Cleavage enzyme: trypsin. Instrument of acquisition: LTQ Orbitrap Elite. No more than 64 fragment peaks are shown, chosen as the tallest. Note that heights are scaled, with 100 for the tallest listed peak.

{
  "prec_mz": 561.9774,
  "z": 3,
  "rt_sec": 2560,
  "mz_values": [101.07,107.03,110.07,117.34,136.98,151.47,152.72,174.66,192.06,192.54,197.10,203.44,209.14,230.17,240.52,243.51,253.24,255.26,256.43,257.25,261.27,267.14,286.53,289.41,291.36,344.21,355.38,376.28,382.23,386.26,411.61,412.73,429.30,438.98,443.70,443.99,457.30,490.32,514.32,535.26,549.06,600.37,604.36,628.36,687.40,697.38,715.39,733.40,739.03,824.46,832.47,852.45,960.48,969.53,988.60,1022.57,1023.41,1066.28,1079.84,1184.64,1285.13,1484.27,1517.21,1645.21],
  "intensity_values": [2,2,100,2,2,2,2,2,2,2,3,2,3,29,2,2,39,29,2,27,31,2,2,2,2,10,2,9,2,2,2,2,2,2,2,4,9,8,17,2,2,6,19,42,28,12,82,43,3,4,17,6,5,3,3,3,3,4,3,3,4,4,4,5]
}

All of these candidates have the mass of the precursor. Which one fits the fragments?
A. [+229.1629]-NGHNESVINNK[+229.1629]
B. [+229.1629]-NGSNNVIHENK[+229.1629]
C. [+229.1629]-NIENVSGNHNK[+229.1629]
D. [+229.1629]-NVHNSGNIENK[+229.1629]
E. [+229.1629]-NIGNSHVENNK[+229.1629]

E
Matches among the b and y ions: 4 for A, 3 for B, 4 for C, 3 for D and 12 for E.

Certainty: almost certain, 99%
Explained peaks: 376.28 [y1]; 490.32 [y2]; 604.36 [y3]; 733.40 [y4]; 832.47 [y5]; 969.53 [y6]; 344.21 [b1]; 457.30 [b2]; 514.32 [b3]; 628.36 [b4]; 715.39 [b5]; 852.45 [b6]; 697.38 [b5-H2O]; 429.30 [a2]; 600.37 [a4]; 687.40 [a5]; 824.46 [a6]; 110.07 [imm H]; 230.17 [intact tag]